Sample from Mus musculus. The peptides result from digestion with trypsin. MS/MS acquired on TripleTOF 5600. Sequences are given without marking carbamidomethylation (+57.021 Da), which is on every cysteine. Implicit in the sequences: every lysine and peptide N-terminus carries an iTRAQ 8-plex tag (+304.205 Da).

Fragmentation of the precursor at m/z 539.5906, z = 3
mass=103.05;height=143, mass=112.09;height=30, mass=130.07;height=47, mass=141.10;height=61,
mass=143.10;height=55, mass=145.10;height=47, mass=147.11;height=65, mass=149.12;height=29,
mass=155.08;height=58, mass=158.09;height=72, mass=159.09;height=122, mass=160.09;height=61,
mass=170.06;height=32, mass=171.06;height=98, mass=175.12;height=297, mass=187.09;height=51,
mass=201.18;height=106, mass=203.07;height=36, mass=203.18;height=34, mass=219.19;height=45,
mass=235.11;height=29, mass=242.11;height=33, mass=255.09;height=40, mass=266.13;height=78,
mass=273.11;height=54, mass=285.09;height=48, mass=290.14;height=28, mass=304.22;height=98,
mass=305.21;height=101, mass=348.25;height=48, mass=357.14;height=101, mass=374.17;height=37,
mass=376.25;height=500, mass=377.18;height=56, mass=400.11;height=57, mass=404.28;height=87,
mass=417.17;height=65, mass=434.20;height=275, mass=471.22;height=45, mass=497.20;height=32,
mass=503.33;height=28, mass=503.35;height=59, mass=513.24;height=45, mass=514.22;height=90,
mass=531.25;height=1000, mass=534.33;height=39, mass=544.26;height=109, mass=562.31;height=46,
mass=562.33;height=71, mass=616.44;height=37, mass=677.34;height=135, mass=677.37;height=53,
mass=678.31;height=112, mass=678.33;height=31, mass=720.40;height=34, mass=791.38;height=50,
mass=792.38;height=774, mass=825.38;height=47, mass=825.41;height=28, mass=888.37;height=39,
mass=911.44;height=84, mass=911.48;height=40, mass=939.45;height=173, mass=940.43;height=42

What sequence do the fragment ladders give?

The precursor, m/z 539.5906 with charge state 3+, has neutral mass 1615.750 Da.

y ions read from the C-terminal end; the starting point is water plus a proton (19.018):
y1 175.12: +156.10 = R
y2 290.14: +115.02 = D
y3 377.18: +87.04 = S
y4 434.20: +57.02 = G
y5 531.25: +97.05 = P
y6 678.31: +147.06 = F
y7 825.38: +147.07 = F
y8 940.43: +115.05 = D
Mass difference, last y ion to MH+: 676.33 = a gap, not read here

b fragments, read from the N-terminus, starting with one proton (1.007):
b1 376.25: +375.24 = A with the terminal +304.21
b2 562.33: +186.08 = W
b4 792.38: +230.05 = a gap consistent with D + D
b5 939.45: +147.07 = F

Given the precursor mass, the b ion at 562.33 and the y ion at 940.43 break bonds that are 115.00 apart: D

Calculated mass 1615.757 Da; matched peptide AWDDFFPGSDR.

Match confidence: 0.99
Peak assignments: 112.09 -> imm(R-NH3); 155.08 -> int. PG; 158.09 -> y1-NH3; 159.09 -> imm(W); 175.12 -> y1; 203.07 -> int. SD; 242.11 -> int. PGS; 266.13 -> y5++; 273.11 -> y2-NH3; 290.14 -> y2; 305.21 -> whole tag; 348.25 -> a1; 357.14 -> int. PGSD; 376.25 -> b1; 377.18 -> y3; 417.17 -> y4-NH3; 434.20 -> y4; 513.24 -> y5-H2O; 514.22 -> y5-NH3; 531.25 -> y5; 534.33 -> a2; 562.33 -> b2; 678.31 -> y6; 792.38 -> b4; 825.38 -> y7; 939.45 -> b5; 940.43 -> y8